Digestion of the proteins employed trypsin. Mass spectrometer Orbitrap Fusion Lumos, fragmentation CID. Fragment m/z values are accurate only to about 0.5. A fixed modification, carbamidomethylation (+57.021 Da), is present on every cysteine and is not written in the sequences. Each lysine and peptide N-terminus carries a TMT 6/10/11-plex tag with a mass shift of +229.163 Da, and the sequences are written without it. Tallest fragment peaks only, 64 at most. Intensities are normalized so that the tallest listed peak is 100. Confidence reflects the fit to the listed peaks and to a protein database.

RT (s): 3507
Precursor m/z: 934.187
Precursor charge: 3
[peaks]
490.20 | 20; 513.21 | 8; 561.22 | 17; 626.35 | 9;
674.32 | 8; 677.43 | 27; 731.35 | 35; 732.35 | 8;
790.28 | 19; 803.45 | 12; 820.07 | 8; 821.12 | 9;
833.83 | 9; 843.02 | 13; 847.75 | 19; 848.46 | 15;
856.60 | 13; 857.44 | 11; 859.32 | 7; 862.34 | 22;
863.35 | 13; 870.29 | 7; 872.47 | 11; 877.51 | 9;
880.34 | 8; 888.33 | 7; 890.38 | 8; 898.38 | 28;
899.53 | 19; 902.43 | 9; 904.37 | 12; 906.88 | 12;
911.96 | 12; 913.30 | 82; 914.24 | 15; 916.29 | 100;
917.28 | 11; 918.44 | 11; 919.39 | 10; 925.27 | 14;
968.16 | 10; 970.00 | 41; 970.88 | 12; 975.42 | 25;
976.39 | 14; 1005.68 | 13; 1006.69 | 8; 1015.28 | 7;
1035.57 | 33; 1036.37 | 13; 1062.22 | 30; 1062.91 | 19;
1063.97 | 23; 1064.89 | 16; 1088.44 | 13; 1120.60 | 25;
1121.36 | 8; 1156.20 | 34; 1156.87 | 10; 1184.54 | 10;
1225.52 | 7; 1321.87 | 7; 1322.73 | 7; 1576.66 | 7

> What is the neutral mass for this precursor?
2799.539 Da; that is (m/z − 1.00728) times 3.

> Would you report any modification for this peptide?
None to report.

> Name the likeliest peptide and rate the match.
{"GEMAATPAGFAQLTHLLMGLAGGK": 0.99}

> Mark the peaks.
y(3) at 490.20, y(4) at 561.22, y(5) at 674.32, y(6) at 731.35, y(6) isotope at 732.35, b(6) at 790.28, y(14)++ at 820.07, a(7) at 859.32, y(7) at 862.34, y(7) isotope at 863.35, b(7)-NH3 at 870.29, b(16)-H2O++ at 904.37, b(16)++ at 913.30, b(17)++ at 970.00, y(8) at 975.42, y(8) isotope at 976.39, b(9) at 1015.28, b(18)++ at 1035.57, b(19)++ at 1063.97, y(9) at 1088.44, b(20)++ at 1120.60, b(21)++ at 1156.20, y(10) at 1225.52

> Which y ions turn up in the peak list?
y3, y4, y5, y6, y7, y8, y9, y10 and y14.

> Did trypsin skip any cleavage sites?
Zero.